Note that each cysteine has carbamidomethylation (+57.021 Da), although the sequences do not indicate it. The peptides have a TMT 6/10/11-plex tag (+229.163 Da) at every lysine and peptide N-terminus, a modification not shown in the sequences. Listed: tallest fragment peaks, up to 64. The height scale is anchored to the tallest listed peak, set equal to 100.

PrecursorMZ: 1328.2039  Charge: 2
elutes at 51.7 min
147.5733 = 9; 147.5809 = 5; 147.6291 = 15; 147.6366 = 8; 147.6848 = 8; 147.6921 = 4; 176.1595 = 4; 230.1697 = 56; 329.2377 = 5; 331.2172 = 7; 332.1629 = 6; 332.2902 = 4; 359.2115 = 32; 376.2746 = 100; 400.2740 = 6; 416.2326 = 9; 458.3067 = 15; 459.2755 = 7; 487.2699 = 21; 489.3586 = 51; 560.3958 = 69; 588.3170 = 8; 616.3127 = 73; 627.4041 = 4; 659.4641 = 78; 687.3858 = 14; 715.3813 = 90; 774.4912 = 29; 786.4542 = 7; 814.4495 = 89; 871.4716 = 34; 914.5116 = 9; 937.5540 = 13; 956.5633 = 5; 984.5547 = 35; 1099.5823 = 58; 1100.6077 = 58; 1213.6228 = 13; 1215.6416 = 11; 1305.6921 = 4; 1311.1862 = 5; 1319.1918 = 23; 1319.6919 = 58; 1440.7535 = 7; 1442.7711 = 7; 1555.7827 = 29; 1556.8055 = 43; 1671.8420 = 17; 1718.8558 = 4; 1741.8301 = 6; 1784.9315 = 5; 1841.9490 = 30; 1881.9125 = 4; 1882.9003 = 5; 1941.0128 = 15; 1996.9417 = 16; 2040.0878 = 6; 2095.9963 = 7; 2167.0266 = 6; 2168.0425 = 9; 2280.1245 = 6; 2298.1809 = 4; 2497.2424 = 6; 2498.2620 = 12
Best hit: EGAEVVGIDNLNDYYDVALK - high
PTMs: only the fixed ones
Molecular formula: C113[13C]8H189N25[15N]2O39
Monoisotopic mass: 2654.3845 Da
Intensity explained: 90%
Order not fixed by the main ion series: L11-N12
Labelled peaks: whole tag at 230.1697; a1 at 331.2172; b1 at 359.2115; y1 at 376.2746; b2 at 416.2326; a3 at 459.2755; b3 at 487.2699; y2 at 489.3586; y3 at 560.3958; a4 at 588.3170; b4 at 616.3127; y4 at 659.4641; a5 at 687.3858; b5 at 715.3813; y5 at 774.4912; a6 at 786.4542; b6 at 814.4495; b7 at 871.4716; y6 at 937.5540; a8 at 956.5633; b8 at 984.5547; b9 at 1099.5823; y7 at 1100.6077; b10 at 1213.6228; y8 at 1215.6416; p-H2O^2 at 1319.1918; p-NH3^2 at 1319.6919; b12 at 1440.7535; y10 at 1442.7711; b13 at 1555.7827; y11 at 1556.8055; y12 at 1671.8420; b14 at 1718.8558; y13 at 1784.9315; y14 at 1841.9490; b15 at 1881.9125; b15+i at 1882.9003; y15 at 1941.0128; b16 at 1996.9417; y16 at 2040.0878; b17 at 2095.9963; b18 at 2167.0266; b18+i at 2168.0425; b19 at 2280.1245

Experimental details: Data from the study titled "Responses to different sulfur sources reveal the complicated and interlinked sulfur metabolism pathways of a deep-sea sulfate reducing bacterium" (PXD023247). Taxonomy: Oceanidesulfovibrio marinus. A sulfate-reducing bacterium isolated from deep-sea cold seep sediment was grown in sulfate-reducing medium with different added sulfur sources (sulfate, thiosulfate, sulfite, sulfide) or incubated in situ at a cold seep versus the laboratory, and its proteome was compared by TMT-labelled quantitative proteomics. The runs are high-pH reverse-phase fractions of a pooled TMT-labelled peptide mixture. The sample: run type: fraction series; strain: CS1; material: cells. Enzyme used for proteolysis: trypsin. For these measurements the instrument was Q Exactive Plus and fragmentation was done by HCD.